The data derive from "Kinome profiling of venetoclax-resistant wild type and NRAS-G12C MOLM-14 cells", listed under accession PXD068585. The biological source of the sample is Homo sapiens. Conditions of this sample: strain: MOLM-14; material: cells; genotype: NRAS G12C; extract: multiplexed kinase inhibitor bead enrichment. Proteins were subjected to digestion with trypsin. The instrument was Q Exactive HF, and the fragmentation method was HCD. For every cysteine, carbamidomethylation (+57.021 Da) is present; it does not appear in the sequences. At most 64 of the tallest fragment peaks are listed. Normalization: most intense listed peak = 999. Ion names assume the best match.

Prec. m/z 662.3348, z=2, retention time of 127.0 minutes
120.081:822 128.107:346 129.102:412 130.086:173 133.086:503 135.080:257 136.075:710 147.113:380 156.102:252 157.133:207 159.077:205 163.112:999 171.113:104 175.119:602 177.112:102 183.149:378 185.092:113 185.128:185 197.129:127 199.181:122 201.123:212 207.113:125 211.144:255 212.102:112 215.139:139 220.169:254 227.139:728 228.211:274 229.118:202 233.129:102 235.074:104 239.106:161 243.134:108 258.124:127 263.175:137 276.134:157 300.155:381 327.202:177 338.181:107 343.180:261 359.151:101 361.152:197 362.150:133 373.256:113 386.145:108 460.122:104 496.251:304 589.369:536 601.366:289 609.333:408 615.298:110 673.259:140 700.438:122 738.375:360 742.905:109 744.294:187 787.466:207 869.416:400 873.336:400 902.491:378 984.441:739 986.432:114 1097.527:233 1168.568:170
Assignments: 175.12 is y1; 338.18 is y2; 496.25 is y4; 609.33 is y5; 738.38 is y6; 869.42 is y7; 984.44 is y8; 1097.53 is y9; 1168.57 is y10; 156.10 is b1; 227.14 is b2; 128.11 is a1; 300.16 is int. ALD; 136.08 is imm. Y
Likeliest peptide: [Acetyl]-LALDMEISAYR (0.85)
Modified residues: acetylation on the N-terminus
Formula: C58H94N14O19S
Calculated mass: 1322.6540 Da
Mass error: +0.8 ppm
Bonds covered: 9 of 10
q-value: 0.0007
Taxon: Homo sapiens
Precursor neutral mass: 1322.655 Da
Stretches of unproven order: S8-A9